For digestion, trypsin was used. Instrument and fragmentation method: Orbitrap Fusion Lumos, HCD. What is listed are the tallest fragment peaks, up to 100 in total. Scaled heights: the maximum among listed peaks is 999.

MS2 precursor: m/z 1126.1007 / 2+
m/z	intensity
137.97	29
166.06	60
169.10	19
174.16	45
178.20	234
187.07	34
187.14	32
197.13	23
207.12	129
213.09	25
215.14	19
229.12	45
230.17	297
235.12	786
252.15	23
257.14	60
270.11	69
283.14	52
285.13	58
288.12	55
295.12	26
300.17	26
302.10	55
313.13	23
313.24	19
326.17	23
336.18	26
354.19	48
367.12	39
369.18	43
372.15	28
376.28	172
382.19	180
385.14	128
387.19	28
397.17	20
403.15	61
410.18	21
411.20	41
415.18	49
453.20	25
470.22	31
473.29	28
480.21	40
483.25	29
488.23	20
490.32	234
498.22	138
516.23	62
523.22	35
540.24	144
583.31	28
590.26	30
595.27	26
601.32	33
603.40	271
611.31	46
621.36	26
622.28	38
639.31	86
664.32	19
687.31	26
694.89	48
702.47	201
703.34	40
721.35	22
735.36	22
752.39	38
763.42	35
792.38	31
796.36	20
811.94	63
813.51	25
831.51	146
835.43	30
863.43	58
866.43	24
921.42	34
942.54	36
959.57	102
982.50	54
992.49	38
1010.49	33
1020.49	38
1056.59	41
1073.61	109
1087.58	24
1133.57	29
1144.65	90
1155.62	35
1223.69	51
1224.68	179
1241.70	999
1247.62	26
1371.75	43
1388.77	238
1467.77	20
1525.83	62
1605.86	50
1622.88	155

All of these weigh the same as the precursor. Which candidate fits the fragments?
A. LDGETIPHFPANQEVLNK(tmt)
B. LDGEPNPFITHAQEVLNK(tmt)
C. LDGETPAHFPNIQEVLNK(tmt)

A, that is, LDGETIPHFPANQEVLNK(tmt). A count of matched b and y ions gives 21 for A, 9 for B and 9 for C.

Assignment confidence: high, 99%
Peak annotations: 376.28 = y1, 490.32 = y2, 603.40 = y3, 702.47 = y4, 831.51 = y5, 959.57 = y6, 1073.61 = y7, 1144.65 = y8, 1241.70 = y9, 621.36 = y9²⁺, 1388.77 = y10, 694.89 = y10²⁺, 1525.83 = y11, 763.42 = y11²⁺, 1622.88 = y12, 811.94 = y12²⁺, 229.12 = b2, 415.18 = b4, 516.23 = b5, 863.43 = b8, 1010.49 = b9, 473.29 = y2-NH3, 813.51 = y5-H2O, 942.54 = y6-NH3, 1056.59 = y7-NH3, 1223.69 = y9-H2O, 1224.68 = y9-NH3, 1371.75 = y10-NH3, 1605.86 = y12-NH3, 397.17 = b4-H2O, 498.22 = b5-H2O, 611.31 = b6-H2O, 992.49 = b9-H2O, 387.19 = a4, 488.23 = a5, 835.43 = a8, 982.50 = a9, 169.10 = internal PA, 187.07 = internal GE, 187.14 = internal TI-CO, 197.13 = internal TI-H2O, 207.12 = internal PH-CO, 215.14 = internal TI, 235.12 = internal PH, 257.14 = internal HF-CO, 270.11 = internal GET-H2O, 283.14 = internal PAN, 285.13 = internal HF, 288.12 = internal GET, 302.10 = internal DGE, 372.15 = internal NQE, 382.19 = internal PHF, 403.15 = internal DGET, 411.20 = internal PANQ, 540.24 = internal PANQE, 639.31 = internal PANQEV, 664.32 = internal PHFPAN, 230.17 = intact tag